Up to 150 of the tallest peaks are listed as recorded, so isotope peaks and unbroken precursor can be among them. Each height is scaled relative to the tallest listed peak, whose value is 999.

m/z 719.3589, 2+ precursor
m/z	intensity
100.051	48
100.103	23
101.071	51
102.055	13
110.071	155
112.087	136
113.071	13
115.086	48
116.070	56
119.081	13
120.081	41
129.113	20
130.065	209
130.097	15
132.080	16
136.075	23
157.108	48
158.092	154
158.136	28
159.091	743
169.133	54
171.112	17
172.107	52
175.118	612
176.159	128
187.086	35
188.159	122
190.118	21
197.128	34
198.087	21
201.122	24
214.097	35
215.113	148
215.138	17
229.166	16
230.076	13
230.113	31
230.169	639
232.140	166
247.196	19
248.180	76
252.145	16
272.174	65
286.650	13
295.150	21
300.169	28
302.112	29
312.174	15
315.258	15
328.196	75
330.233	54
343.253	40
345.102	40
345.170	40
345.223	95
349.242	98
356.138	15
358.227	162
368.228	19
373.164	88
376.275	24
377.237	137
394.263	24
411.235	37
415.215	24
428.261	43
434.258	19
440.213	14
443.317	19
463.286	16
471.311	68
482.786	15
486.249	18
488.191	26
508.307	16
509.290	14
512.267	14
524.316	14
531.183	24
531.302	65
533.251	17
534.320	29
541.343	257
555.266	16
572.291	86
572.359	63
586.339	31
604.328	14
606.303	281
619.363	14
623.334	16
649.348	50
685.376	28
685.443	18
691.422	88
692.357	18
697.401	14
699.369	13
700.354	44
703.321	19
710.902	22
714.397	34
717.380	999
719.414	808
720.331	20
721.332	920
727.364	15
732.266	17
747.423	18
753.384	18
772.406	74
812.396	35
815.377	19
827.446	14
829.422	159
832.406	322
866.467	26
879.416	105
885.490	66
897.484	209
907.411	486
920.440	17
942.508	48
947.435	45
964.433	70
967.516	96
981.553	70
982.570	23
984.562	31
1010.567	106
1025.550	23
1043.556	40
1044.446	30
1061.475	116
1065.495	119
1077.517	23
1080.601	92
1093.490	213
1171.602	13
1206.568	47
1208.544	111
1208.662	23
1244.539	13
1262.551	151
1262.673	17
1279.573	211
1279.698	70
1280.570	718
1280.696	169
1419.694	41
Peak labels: imm(R-17) (112.087) | imm(F) (120.081) | imm(R) (129.113) | y1-18 (157.108) | y1-17 (158.092) | imm(W) (159.091) | IG internal (171.112) | y1 (175.118) | y2-17 (215.113) | ND internal (230.076) | cleaved tag (230.169) | y2 (232.140) | WI-28 internal (272.174) | WI internal (300.169) | DW internal (302.112) | y3-17 (328.196) | NDD internal (345.102) | WW-28 internal (345.170) | y3 (345.223) | a1 (349.242) | WW internal (373.164) | b1 (377.237) | a2 (463.286) | WWI internal (486.249) | DWW internal (488.191) | NDDW internal (531.183) | y4 (531.302) | b3 (606.303) | y5-17 (700.354) | b4-18 (703.321) | y5 (717.380) | b4 (721.332) | y6-17 (815.377) | y6 (832.406) | a5 (879.416) | b5 (907.411) | y7 (947.435) | y8-17 (1044.446) | y8 (1061.475) | a6 (1065.495) | b6 (1093.490) | b7 (1206.568)
Call: [TMT6plex]-FNDDWWIGR (confidence 0.99)
PTMs: a TMT 6/10/11-plex tag on the N-terminus | Precursor mass error: -0.5 ppm | Matched intensity: 53% | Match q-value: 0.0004

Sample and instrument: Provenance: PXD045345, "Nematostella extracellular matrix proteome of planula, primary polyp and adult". Sample source (organism): Nematostella vectensis. The sample: material: decellularized mesoglea (extracellular matrix). The digesting enzyme was trypsin. Instrument for these spectra: Q Exactive.